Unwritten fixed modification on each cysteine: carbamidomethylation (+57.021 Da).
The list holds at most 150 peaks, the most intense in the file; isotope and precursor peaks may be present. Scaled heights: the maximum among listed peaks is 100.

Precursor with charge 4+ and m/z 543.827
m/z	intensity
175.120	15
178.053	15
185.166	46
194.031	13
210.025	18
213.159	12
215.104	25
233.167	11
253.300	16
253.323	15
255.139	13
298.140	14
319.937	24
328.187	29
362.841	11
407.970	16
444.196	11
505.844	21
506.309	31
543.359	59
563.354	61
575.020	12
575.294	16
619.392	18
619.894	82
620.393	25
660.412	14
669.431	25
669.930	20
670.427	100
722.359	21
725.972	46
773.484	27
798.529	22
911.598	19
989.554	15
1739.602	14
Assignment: TCSLIFIVLDVLKPLGQKK, probability 99%
Modifications: only the fixed ones; Formula: C101H174N24O26S; Theoretical neutral mass: 2171.2752 Da; Share of listed intensity explained: 62%; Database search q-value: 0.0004; Source protein: Developmentally-regulated GTP-binding protein 1 (NEMVEDRAFT_v1g208563, A7S8U7); Position in protein: 139-157; Organism: Nematostella vectensis; Residues the ladder does not order: T1-I5, P14-K19
Peaks accounted for: 670.427 y6, 619.894 y11++, 563.354 y10++, 725.972 y13++, 185.166 internal IV-CO, 328.187 internal VLD, 620.393 y11++ M+1, 669.431 y12++, 215.104 internal DV, 798.529 y7, 722.359 b6, 505.844 y9++, 669.930 y12++ M+1, 911.598 y8, 575.294 b5, 660.412 y12-H2O++, 213.159 internal IV, 444.196 b4-H2O

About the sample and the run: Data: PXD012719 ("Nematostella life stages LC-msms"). Biological source: Nematostella vectensis. Cleavage enzyme: trypsin. Spectra were acquired by HCD fragmentation; the instrument was Q Exactive.